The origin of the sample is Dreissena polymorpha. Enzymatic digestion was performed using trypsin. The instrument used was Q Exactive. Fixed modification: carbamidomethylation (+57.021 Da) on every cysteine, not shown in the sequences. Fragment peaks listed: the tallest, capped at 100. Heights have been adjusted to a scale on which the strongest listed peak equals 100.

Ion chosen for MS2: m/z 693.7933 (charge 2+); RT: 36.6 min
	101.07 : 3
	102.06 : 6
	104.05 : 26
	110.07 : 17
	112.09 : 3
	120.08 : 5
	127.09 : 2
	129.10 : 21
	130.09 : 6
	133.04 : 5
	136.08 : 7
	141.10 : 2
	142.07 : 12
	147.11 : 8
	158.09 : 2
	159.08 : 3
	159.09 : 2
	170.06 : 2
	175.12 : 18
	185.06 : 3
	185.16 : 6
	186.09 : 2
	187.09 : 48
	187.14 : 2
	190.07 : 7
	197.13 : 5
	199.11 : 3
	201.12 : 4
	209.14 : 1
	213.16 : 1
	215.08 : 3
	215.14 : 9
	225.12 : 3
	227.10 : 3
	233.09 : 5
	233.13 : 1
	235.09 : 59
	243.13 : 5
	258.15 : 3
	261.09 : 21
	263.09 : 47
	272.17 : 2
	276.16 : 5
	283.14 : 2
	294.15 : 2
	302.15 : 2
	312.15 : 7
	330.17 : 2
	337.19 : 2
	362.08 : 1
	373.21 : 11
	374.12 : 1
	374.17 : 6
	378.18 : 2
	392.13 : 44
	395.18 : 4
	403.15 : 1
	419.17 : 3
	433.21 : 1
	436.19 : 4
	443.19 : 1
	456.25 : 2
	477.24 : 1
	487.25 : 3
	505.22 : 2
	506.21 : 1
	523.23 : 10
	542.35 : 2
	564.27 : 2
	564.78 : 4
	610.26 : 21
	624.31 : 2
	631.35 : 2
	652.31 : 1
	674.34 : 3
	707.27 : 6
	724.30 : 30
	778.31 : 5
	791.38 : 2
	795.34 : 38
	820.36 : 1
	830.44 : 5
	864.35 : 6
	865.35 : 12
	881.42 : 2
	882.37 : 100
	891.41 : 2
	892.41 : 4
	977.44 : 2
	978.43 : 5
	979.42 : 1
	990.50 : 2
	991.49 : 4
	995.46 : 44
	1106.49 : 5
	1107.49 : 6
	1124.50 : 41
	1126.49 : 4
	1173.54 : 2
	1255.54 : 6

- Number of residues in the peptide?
  The peptide is 12 residues long.

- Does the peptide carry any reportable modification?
  No, there is none to report.

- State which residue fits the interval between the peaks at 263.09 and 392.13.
  Taking the difference yields 129.04, in agreement with glutamate (E), residue mass 129.04.

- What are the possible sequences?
  MMELSANSSCTR - very strong, 99%

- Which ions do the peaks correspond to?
  * 175.12 = y1
* 436.19 = y3
* 523.23 = y4
* 610.26 = y5
* 724.30 = y6
* 795.34 = y7
* 882.37 = y8
* 995.46 = y9
* 1124.50 = y10
* 1255.54 = y11
* 263.09 = b2
* 392.13 = b3
* 505.22 = b4
* 864.35 = b8
* 158.09 = y1-NH3
* 419.17 = y3-NH3
* 707.27 = y6-NH3
* 778.31 = y7-NH3
* 865.35 = y8-NH3
* 977.44 = y9-H2O
* 978.43 = y9-NH3
* 1106.49 = y10-H2O
* 374.12 = b3-H2O
* 235.09 = a2
* 159.08 = int SA
* 186.09 = int AN
* 201.12 = int LS
* 215.14 = int EL-CO
* 225.12 = int EL-H2O
* 233.09 = int ME-CO
* 243.13 = int EL
* 261.09 = int ME
* 312.15 = int ELS-H2O
* 330.17 = int ELS
* 102.06 = immonium E
* 104.05 = immonium M
* 112.09 = immonium R-NH3
* 133.04 = immonium C(cam)
* 1107.49 = y10-H2O M+1